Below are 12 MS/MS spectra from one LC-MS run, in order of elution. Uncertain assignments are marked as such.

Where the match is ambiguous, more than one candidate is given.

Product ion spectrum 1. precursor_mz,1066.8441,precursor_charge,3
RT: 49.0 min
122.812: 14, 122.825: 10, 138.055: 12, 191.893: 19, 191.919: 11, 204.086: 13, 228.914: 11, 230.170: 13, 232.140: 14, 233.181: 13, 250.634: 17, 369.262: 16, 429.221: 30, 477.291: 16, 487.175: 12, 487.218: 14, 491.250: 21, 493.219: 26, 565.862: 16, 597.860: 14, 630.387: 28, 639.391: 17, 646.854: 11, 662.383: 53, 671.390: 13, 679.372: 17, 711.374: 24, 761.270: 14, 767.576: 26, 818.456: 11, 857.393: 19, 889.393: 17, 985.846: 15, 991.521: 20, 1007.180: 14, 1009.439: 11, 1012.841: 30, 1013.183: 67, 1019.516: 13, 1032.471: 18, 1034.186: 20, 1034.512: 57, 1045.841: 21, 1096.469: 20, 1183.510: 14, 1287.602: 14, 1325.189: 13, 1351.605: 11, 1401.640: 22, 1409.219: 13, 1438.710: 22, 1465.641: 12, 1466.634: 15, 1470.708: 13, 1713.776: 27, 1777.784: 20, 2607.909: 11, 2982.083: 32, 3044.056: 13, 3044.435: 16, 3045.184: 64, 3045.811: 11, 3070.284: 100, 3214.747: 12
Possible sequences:
1. [TMTpro]-K[TMTpro]M[Oxidation]S[Phospho]LQEPSQGGPASSSNSLDM[Oxidation]NGR: highly likely
Organism: Mus musculus
Precursor neutral mass: 3197.510 Da
Marked peaks: 1034.512 b3-17 | 662.383 b6-98^2+ | 429.221 y4-64 | 1713.776 y18-64 | 493.219 y4 | 711.374 b6^2+ | 1401.640 y15-64 | 1096.469 y10 | 1034.186 precursor-98^3+ | 1777.784 y18 | 857.393 y18-64^2+ | 1032.471 y10-64 | 889.393 y18^2+ | 369.262 b1^2+ | 477.291 b3-98^2+ | 1466.634 y15 13C | 1287.602 y13-64 | 232.140 y2 | 1183.510 y11 | 597.860 b5-98^2+ | 1465.641 y15 | 646.854 b5^2+ | 1351.605 y13 | 818.456 b9-98^2+ | 1009.439 y9

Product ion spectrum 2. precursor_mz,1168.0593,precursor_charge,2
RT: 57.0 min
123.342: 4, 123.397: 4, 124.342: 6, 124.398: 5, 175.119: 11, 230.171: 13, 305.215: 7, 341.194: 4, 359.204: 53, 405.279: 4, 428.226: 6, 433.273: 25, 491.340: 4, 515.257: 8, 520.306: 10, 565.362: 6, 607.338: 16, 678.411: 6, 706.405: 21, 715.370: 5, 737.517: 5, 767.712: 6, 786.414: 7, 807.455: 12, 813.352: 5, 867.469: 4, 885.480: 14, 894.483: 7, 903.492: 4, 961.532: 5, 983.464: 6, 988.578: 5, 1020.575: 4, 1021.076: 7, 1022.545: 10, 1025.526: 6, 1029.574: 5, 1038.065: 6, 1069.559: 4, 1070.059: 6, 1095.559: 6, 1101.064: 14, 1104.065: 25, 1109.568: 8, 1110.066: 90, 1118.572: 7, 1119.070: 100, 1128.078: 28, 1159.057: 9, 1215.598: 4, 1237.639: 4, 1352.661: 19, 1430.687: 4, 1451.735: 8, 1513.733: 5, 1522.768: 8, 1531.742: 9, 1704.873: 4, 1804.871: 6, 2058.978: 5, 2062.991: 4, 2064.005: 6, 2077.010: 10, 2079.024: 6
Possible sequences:
1. [TMTpro]-QSSVTSQSQDVASLSS[Phospho]PSR: almost certain
Organism: Mus musculus
Precursor neutral mass: 2334.104 Da
Marked peaks: 1119.070 precursor-98^2+ | 359.204 y3 | 433.273 b1 | 706.405 b4 | 1352.661 b10 | 607.338 b3 | 885.480 y9-98 | 807.455 b5 | 175.119 y1 | 520.306 b2 | 1022.545 b7 | 1159.057 precursor-18^2+ | 1531.742 y15-98 | 1109.568 b8 | 515.257 y5-98 | 1451.735 b11 | 1522.768 b12 | 786.414 y8-98 | 305.215 whole tag | 894.483 b6 | 983.464 y9 | 1804.871 y18-98 | 428.226 y4-98 | 678.411 a4 | 813.352 y7 | 715.370 y7-98 | 405.279 a1 | 1215.598 y12-98 | 341.194 y3-18 | 1237.639 b9 | 1430.687 y14-98 | 1704.873 b14-18

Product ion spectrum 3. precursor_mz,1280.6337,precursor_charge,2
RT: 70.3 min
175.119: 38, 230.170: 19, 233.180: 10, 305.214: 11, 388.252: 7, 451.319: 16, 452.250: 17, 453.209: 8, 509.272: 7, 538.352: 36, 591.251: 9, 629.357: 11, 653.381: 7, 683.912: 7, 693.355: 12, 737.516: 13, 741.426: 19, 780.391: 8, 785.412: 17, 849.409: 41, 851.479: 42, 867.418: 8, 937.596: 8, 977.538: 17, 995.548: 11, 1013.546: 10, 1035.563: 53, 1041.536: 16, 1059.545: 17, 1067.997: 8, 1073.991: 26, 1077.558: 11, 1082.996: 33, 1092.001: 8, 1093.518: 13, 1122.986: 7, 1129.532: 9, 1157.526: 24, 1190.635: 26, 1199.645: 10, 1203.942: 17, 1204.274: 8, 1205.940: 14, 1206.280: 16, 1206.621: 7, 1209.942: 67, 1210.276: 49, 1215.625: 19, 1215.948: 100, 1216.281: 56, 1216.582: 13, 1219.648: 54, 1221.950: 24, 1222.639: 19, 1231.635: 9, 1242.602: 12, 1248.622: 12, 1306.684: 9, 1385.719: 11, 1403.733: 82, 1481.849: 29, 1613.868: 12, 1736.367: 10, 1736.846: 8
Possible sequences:
1. [TMTpro]-M[Oxidation]GPSSS[Phospho]PIPSPSPSPTDSK[TMTpro]: highly likely
Organism: Mus musculus
Precursor neutral mass: 2559.253 Da
Marked peaks: 1403.733 y11 | 1219.648 y9 | 1035.563 y7 | 851.479 y5 | 849.409 b6-98 | 538.352 y2 | 1157.526 b8 | 452.250 b1 | 1059.545 b8-98 | 451.319 y1 | 1093.518 b8-64 | 1248.622 precursor-64^2+ | 1613.868 y13 | 693.355 b4 | 629.357 b4-64 | 1385.719 y11-18 | 305.214 whole tag | 1231.635 precursor-98^2+ | 1306.684 y10 | 1129.532 a8 | 780.391 b5 | 653.381 y3 | 509.272 b2

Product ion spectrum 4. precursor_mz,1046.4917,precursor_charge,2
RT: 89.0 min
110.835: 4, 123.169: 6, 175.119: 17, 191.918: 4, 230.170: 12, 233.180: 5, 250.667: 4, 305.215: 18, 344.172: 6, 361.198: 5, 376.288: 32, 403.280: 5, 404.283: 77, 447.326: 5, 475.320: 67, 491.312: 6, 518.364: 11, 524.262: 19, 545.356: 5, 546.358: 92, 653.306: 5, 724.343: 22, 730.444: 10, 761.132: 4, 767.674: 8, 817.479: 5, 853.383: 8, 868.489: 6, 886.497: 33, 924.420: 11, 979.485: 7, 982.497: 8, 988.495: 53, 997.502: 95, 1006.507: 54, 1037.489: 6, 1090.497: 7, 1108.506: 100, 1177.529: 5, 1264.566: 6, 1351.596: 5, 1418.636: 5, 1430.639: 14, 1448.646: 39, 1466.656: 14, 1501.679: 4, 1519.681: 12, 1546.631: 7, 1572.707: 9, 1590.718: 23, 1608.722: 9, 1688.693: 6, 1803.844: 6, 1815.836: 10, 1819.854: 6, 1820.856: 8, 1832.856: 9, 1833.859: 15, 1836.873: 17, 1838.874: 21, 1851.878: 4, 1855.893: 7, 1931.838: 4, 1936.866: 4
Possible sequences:
1. [TMTpro]-VAAPSSS[Phospho]PSAEAEYWR: almost certain
Organism: Mus musculus
Precursor neutral mass: 2090.969 Da
Marked peaks: 1108.506 y9 | 997.502 precursor-98^2+ | 546.358 b3 | 404.283 b1 | 475.320 b2 | 1448.646 y13-98 | 886.497 b7-98 | 376.288 a1 | 1590.718 y15-98 | 724.343 y5 | 524.262 y3 | 305.215 whole tag | 175.119 y1 | 1519.681 y14-98 | 924.420 y7 | 518.364 a3 | 730.444 b5 | 853.383 y6 | 1546.631 y13 | 1090.497 y9-18 | 1688.693 y15 | 1037.489 precursor-18^2+ | 1264.566 y11-98 | 344.172 y2-17 | 447.326 a2 | 1177.529 y10-98 | 817.479 b6 | 361.198 y2 | 1351.596 y12-98 | 653.306 y4

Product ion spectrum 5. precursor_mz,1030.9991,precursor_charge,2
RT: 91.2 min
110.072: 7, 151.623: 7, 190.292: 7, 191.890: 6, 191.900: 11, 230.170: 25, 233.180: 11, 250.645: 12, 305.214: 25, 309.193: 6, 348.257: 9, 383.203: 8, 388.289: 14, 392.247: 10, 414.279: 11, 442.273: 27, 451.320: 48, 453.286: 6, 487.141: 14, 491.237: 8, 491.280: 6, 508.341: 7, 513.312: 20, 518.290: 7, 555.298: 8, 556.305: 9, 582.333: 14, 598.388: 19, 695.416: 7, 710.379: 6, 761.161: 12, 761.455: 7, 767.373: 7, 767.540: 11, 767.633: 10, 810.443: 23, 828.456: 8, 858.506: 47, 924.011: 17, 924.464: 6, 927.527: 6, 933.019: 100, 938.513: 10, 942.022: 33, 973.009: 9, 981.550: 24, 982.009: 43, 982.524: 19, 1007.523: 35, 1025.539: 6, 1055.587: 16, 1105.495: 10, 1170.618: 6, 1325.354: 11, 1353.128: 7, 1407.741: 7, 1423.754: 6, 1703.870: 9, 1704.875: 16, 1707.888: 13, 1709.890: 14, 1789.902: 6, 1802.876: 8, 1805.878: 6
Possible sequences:
1. [TMTpro]-HAS[Phospho]LDGAS[Phospho]PYFK[TMTpro]: almost certain
Organism: Mus musculus
Precursor neutral mass: 2059.984 Da
Marked peaks: 451.320 y1 | 858.506 y4 | 982.009 precursor-98^2+ | 442.273 b1 | 305.214 whole tag | 810.443 b5-98 | 513.312 b2 | 598.388 y2 | 1055.587 y7-98 | 582.333 b3-98 | 414.279 a1 | 1105.495 b8-98 | 110.072 imm(H) | 761.455 y3 | 695.416 b4-98 | 927.527 y5-98 | 1170.618 y8-98

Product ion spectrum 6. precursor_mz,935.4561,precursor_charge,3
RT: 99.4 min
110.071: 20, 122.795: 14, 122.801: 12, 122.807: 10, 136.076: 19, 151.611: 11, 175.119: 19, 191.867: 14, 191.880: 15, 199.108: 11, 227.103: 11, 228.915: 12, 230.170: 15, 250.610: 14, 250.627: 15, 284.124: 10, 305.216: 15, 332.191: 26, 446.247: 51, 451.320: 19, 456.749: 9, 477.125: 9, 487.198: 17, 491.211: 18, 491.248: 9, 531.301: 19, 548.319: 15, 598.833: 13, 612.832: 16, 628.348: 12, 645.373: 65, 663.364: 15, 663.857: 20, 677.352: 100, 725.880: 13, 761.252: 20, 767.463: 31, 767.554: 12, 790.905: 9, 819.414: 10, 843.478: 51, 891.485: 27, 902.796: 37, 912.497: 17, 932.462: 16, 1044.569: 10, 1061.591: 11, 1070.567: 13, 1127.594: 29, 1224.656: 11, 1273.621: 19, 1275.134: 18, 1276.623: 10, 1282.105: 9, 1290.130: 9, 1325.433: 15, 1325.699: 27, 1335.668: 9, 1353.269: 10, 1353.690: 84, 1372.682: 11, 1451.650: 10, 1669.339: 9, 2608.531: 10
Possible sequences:
1. [TMTpro]-RSDLDLGYEPEGSAS[Phospho]PTPPYLR: almost certain
Organism: Mus musculus
Precursor neutral mass: 2803.346 Da
Marked peaks: 677.352 b9^2+ | 1353.690 b9 | 645.373 y5 | 843.478 y7 | 446.247 b5^2+ | 902.796 precursor-98^3+ | 1127.594 y11-98 | 1325.699 a9 | 891.485 b5 | 332.191 b3^2+ | 136.076 imm(Y) | 175.119 y1 | 531.301 b7^2+ | 912.497 y8-98 | 612.832 b8^2+ | 932.462 b15-98^2+ | 548.319 y4 | 305.216 whole tag | 725.880 b10^2+ | 1070.567 y10-98 | 628.348 y5-17 | 1224.656 b8 | 199.108 internal PT | 227.103 internal EP | 1061.591 b7 | 1044.569 b7-17 | 284.124 internal PEG | 1451.650 y13 | 456.749 y8-98^2+

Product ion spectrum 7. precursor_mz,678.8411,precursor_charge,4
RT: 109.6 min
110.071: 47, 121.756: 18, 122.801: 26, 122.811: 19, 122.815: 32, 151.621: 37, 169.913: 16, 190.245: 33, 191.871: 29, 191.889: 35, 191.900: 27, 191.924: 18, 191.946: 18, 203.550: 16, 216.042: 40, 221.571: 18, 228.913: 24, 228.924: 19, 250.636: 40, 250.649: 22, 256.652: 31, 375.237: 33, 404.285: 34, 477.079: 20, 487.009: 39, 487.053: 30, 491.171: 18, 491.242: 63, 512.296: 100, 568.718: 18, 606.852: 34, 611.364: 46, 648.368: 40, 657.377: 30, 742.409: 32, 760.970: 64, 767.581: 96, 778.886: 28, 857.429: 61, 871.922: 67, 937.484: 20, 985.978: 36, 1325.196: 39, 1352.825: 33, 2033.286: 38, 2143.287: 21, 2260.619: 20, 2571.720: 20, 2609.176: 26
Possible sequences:
1. [TMTpro]-VPRPEDTLTY[Phospho]ADLDMVHLSR: almost certain
Precursor neutral mass: 2711.335 Da
Marked peaks: 512.296 y4 | 871.922 b12^2+ | 857.429 y7 | 110.071 imm(H) | 611.364 y5 | 648.368 b9-18^2+ | 216.042 imm(Y(ph)) | 985.978 b14^2+ | 404.285 b1 | 606.852 b8^2+ | 375.237 y3 | 742.409 y6 | 256.652 y4^2+ | 657.377 b9^2+ | 778.886 b10^2+

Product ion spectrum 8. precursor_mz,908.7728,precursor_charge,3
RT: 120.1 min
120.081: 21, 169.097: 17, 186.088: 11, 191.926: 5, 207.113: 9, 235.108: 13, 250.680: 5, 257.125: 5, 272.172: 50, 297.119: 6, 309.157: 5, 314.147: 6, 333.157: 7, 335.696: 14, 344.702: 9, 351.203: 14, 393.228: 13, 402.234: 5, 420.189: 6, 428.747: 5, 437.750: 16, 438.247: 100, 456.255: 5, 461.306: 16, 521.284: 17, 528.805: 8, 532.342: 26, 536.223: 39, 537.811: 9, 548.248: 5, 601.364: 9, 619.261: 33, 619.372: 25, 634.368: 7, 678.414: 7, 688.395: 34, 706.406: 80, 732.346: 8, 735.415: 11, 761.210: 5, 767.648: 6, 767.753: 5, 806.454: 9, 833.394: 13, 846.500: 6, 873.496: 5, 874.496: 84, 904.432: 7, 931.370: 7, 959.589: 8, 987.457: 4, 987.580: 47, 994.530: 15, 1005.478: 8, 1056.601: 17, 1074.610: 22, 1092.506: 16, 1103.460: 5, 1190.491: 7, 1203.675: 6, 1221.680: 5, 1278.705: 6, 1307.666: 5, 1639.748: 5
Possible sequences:
1. [TMTpro]-GVASSPAISFGQQSTATLT[Phospho]PS[Phospho]PR: almost certain
Organism: Mus musculus
Precursor neutral mass: 2723.297 Da
Marked peaks: 438.247 y4-98 | 874.496 b7 | 706.406 b5 | 272.172 y2 | 987.580 b8 | 536.223 y4 | 688.395 b5-18 | 619.261 y5-98 | 532.342 b3 | 619.372 b4 | 1074.610 b9 | 120.081 imm(F) | 1056.601 b9-18 | 169.097 internal PA | 461.306 b2 | 1092.506 y10-98 | 235.108 internal SF | 833.394 y7-98 | 186.088 internal GQ | 601.364 b4-18 | 207.113 internal SF-28 | 959.589 a8 | 1005.478 y9-98 | 732.346 y6-98 | 1190.491 y10 | 904.432 y8-98 | 333.157 internal FGQ | 678.414 a5 | 931.370 y7 | 1278.705 b11 | 1203.675 b10-18 | 846.500 a7 | 420.189 internal SFGQ | 314.147 internal GQQ | 1221.680 b10 | 257.125 internal QQ | 1103.460 y9 | 1639.748 y15-98

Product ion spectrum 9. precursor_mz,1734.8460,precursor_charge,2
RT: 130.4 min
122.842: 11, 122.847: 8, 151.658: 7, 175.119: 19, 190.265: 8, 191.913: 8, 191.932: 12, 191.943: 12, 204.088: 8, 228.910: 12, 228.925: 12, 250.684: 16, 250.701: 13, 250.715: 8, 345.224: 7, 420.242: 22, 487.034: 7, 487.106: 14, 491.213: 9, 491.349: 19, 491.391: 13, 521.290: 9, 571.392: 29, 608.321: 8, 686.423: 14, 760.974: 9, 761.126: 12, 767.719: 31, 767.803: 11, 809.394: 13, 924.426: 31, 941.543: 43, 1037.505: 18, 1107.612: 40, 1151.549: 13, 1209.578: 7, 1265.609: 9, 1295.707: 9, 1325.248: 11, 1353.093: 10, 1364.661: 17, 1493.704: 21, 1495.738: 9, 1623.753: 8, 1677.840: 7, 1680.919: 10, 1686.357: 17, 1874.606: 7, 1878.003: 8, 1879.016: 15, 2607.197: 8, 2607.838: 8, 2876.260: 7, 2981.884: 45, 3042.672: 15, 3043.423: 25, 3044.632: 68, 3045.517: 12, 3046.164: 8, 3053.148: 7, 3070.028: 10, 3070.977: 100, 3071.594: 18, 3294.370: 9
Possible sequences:
1. [TMTpro]-DTSSNDINGGVEPTPSTVSTPS[Phospho]PSADLLGLR: highly likely
Organism: Mus musculus
Precursor neutral mass: 3467.677 Da
Marked peaks: 941.543 y9 | 1107.612 y11-98 | 924.426 b6 | 571.392 y5 | 420.242 b1 | 1493.704 b12 | 175.119 y1 | 1037.505 b7 | 1364.661 b11 | 1879.016 y19-98 13C | 686.423 y6 | 1151.549 b8 | 809.394 b5 | 521.290 b2 | 1295.707 y13-98 | 2607.197 b23-18 | 1878.003 y19-98 | 608.321 b3 | 345.224 y3

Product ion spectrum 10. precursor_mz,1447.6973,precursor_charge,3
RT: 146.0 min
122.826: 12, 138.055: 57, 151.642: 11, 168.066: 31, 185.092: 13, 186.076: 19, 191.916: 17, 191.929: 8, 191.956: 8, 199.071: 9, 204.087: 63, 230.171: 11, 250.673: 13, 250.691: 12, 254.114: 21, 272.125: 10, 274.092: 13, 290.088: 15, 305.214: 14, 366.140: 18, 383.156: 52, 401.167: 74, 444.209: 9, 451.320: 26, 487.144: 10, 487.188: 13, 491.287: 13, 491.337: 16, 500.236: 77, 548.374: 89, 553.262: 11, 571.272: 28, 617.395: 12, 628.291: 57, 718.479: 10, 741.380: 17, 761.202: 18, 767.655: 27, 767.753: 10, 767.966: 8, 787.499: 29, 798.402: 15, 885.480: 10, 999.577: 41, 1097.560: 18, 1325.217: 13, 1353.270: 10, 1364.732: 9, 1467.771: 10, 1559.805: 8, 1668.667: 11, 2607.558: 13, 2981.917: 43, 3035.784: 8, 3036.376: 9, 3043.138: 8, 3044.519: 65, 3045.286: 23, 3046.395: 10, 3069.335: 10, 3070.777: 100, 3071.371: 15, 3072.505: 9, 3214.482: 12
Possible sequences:
1. [Acetyl]-AASEVAGLGAGTPS[Phospho]PSESSALC[Carbamidomethyl]ASK[TMTpro]SDESLPDGLS[Phospho]PK[TMTpro]: less likely
2. [Acetyl]-AASEVAGLGAGTPSPSESSALC[Carbamidomethyl]ASK[TMTpro]SDES[Phospho]LPDGLS[Phospho]PK[TMTpro]: less likely
3. [Acetyl]-AASEVAGLGAGT[Phospho]PSPSESSALC[Carbamidomethyl]ASK[TMTpro]SDESLPDGLS[Phospho]PK[TMTpro]: less likely
4. [Acetyl]-AASEVAGLGAGTPSPSESSALC[Carbamidomethyl]ASK[TMTpro]S[Phospho]DESLPDGLS[Phospho]PK[TMTpro]: less likely
These differ only in where the modification sits.
Precursor neutral mass: 4340.070 Da
Marked peaks under the best match: 548.374 y2 | 500.236 b5 | 401.167 b4 | 628.291 b7 | 383.156 b4-18 | 999.577 y7-98 | 787.499 y5-98 | 571.272 b6 | 451.320 y1 | 254.114 b3-18 | 1097.560 y7 | 741.380 b8 | 798.402 b9 | 305.214 whole tag | 185.092 b2 | 617.395 y3-98 | 553.262 b6-18 | 885.480 y5 | 272.125 b3

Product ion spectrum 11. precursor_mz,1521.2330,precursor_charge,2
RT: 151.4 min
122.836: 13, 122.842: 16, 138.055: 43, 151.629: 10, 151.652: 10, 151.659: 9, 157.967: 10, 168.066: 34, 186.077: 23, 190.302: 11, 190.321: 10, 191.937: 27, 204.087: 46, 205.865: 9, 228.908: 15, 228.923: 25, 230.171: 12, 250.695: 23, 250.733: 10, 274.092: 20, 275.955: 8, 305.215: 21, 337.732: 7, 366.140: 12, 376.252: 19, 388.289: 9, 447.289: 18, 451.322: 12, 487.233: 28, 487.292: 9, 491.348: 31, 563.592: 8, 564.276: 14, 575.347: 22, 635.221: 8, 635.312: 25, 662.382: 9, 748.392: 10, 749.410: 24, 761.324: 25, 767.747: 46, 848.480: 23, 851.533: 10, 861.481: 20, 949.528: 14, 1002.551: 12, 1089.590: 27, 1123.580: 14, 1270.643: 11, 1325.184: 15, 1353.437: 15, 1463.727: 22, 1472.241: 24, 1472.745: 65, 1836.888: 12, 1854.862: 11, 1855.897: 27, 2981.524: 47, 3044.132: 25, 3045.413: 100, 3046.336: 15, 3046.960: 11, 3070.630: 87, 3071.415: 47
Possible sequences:
1. [TMTpro]-AAQSSVTAS[Phospho]PQTEEFFDLIASSQSR: almost certain
Organism: Mus musculus
Precursor neutral mass: 3040.451 Da
Marked peaks: 1472.745 precursor-98^2+ 13C | 1089.590 b9-98 | 635.312 y6 | 1472.241 precursor-98^2+ | 749.410 b5 | 848.480 b6 | 575.347 b3 | 305.215 whole tag | 861.481 y8 | 376.252 b1 | 447.289 b2 | 1123.580 y10 | 949.528 b7 | 564.276 y5 | 1836.888 y16-18 | 1002.551 b8-18 | 1270.643 y11 | 748.392 y7 | 662.382 b4

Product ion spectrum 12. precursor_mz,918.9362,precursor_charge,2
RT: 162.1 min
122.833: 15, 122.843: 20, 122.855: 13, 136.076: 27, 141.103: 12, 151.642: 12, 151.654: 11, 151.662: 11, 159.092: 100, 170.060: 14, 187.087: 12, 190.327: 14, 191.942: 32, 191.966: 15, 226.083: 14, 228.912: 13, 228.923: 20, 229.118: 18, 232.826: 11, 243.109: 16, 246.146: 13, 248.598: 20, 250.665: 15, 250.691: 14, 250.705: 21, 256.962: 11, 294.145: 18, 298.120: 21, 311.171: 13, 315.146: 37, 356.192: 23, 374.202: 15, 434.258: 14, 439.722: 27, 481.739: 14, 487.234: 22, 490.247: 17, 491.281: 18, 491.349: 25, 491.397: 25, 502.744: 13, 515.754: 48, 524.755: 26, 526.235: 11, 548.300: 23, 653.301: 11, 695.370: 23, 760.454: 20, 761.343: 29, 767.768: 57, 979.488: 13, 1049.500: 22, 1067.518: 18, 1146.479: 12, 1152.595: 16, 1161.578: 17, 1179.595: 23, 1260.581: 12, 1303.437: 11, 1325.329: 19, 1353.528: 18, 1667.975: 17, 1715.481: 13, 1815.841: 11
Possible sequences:
1. [TMTpro]-ENFS[Phospho]GGTSLWQNI: highly likely
Organism: Mus musculus
Precursor neutral mass: 1835.858 Da
Marked peaks: 159.092 imm(W) | 1179.595 b9-98 | 356.192 y3-18 | 548.300 b2 | 695.370 b3 | 229.118 y2-17 | 374.202 y3 | 434.258 b1 | 979.488 b7-98 | 246.146 y2 | 1146.479 b8-18

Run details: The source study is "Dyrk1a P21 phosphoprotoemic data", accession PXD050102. The biological source of the sample is Mus musculus. The sample: material: whole brain; time: postnatal day 21; extract: phosphopeptide immunoaffinity enrichment. Cleavage enzyme: trypsin. The measurements used Orbitrap Fusion as the mass spectrometer and HCD for fragmentation.